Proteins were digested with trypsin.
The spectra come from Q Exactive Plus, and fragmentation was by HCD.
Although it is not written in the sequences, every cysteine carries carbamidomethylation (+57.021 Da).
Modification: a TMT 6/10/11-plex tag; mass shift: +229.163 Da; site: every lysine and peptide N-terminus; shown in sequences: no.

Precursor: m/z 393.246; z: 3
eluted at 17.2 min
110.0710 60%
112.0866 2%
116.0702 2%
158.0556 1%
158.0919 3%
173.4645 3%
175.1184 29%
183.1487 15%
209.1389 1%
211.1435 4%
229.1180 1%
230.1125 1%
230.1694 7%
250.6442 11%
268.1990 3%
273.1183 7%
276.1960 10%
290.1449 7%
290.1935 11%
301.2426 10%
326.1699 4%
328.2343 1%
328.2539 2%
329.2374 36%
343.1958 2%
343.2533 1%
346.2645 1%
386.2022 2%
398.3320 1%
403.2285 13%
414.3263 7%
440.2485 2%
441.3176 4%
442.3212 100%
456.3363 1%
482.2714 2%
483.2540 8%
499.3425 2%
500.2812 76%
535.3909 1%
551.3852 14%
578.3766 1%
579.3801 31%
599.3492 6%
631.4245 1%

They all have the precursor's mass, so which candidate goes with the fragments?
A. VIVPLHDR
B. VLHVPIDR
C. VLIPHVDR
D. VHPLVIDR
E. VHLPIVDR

B fits best.

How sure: 99%
Assigned peaks: 110.07 is imm H; 112.09 is imm R-NH3; 158.09 is y1-NH3+; 175.12 is y1+; 183.15 is internal PI-CO; 211.14 is internal PI; 229.12 is internal ID; 230.17 is intact tag; 250.64 is y4++; 273.12 is y2-NH3+; 290.14 is y2+; 290.19 is b3++; 301.24 is a1+; 326.17 is internal PID; 329.24 is b1+; 386.20 is y3-NH3+; 403.23 is y3+; 414.33 is a2+; 442.32 is b2+; 482.27 is y4-H2O+; 483.25 is y4-NH3+; 500.28 is y4+; 551.39 is a3+; 579.38 is b3+; 599.35 is y5+